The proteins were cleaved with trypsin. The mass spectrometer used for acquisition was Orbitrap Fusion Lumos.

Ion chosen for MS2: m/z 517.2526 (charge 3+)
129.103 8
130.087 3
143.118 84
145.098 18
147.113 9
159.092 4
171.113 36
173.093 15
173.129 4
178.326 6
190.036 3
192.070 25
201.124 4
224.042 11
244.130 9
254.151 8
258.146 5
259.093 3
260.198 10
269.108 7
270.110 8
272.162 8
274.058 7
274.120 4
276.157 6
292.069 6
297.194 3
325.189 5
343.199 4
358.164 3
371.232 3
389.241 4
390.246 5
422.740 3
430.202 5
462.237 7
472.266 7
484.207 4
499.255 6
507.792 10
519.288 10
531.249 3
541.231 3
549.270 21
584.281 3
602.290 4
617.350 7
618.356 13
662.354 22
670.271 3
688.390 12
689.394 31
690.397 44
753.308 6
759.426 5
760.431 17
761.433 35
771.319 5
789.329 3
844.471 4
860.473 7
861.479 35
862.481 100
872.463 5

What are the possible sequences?
EEKDGETVISWEK, probability 99%

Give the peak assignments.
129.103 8 y1-H2O+
130.087 3 y1-NH3+
143.118 84 ?
145.098 18 ?
147.113 9 y1+
159.092 4 imm W
171.113 36 ?
173.093 15 ?
173.129 4 ?
178.326 6 ?
190.036 3 ?
192.070 25 ?
201.124 4 ?
224.042 11 ?
244.130 9 ?
254.151 8 ?
258.146 5 y2-H2O+
259.093 3 b2+
260.198 10 ?
269.108 7 ?
270.110 8 ?
272.162 8 ?
274.058 7 ?
274.120 4 ?
276.157 6 y2+
292.069 6 ?
297.194 3 ?
325.189 5 ?
343.199 4 ?
358.164 3 ?
371.232 3 ?
389.241 4 ?
390.246 5 ?
422.740 3 ?
430.202 5 ?
462.237 7 y3+
472.266 7 ?
484.207 4 b4-H2O+
499.255 6 ?
507.792 10 ?
519.288 10 ?
531.249 3 ?
541.231 3 b5-H2O+
549.270 21 y4+
584.281 3 ?
602.290 4 ?
617.350 7 ?
618.356 13 ?
662.354 22 y5+
670.271 3 b6-H2O+
688.390 12 ?
689.394 31 ?
690.397 44 ?
753.308 6 ?
759.426 5 ?
760.431 17 ?
761.433 35 ?
771.319 5 b7-H2O+
789.329 3 b7+
844.471 4 ?
860.473 7 ?
861.479 35 ?
862.481 100 ?
872.463 5 ?
Likely interfering peptide: AVTAAVEELK [z=2] - 171.113 (b2+); 260.198 (y2+); 272.162 (b3+); 343.199 (b4+); 389.241 (y3+); 617.350 (y5+); 688.390 (y6+); 759.426 (y7+); 860.473 (y8+)